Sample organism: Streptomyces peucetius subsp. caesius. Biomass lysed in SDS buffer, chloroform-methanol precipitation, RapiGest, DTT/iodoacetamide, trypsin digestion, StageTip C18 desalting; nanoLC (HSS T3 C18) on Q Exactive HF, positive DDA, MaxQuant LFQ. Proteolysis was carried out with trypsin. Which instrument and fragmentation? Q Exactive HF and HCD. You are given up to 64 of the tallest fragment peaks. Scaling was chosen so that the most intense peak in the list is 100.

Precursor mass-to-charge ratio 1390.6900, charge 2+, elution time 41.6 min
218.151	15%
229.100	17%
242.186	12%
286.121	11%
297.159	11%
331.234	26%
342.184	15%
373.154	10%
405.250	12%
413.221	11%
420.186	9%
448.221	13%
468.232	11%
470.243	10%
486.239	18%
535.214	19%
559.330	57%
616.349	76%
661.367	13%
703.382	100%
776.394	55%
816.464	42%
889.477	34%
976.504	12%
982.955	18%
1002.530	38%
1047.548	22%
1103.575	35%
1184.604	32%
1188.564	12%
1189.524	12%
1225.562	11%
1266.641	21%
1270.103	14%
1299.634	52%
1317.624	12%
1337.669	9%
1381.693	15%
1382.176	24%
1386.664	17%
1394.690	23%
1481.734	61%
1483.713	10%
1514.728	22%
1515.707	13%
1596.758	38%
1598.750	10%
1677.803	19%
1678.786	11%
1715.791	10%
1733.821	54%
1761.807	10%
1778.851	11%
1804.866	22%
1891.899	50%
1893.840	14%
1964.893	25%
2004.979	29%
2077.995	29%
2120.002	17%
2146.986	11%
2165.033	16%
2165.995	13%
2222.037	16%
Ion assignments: y2 +AK 218.151, y3 +L 331.234, y5 +PM 559.330, y6 +G 616.349, y7 +S 703.382, y8 +I 816.464, y10 +GE 1002.530, y11 +T 1103.575, y12 +Y 1266.641, y13 +A 1337.669, y14 +G 1394.690, y15 +S 1481.734, y16 +D 1596.758, y17 +H 1733.821, y18 +A 1804.866, y19 +S 1891.899, y20 +I 2004.979, y21 +D 2120.002, y24 2+ +GAQ 1188.564, y25 2+ +Y 1270.103, b2 +IK 242.186, b3 +Y 405.250, b6 +GAQ 661.367, b7 +D 776.394, b8 +I 889.477, b9 +S 976.504, b10 +A 1047.548, b11 +H 1184.604, b12 +D 1299.634, b13 +S 1386.664, b15 +GA 1514.728, b16 +Y 1677.803, b17 +T 1778.851, b19 +GE 1964.893, b19 2+ 982.955, b20 +I 2077.995, b21 +S 2165.033, b22 +G 2222.037, b24 2+ +PM 1225.562, b26 2+ +LA 1317.624, y17-H2O 1715.791, b17-NH3 1761.807, b21-H2O 2146.986, precursor-H2O 2+ 1381.693, precursor-NH3 2+ 1382.176, internal PM 229.100, internal GPM 286.121, internal PML 342.184, internal SGPM 373.154, internal PMLA 413.221, internal YGAQ 420.186
Best hit: IKYGAQDISAHDSGAYTGEISGPMLAK
Posterior probability: 99%
Not ruled out: none
Monoisotopic mass: 2779.3487 Da
Precursor mass error: +6.0 ppm
Share of listed intensity explained: 89%
Backbone bonds with an ion: 21 of 26
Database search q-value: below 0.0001
Protein match: Triosephosphate isomerase (tpiA, A0ABY6I3E8)
Location: 65-91
Species: Streptomyces peucetius
Neutral mass: 2779.365 Da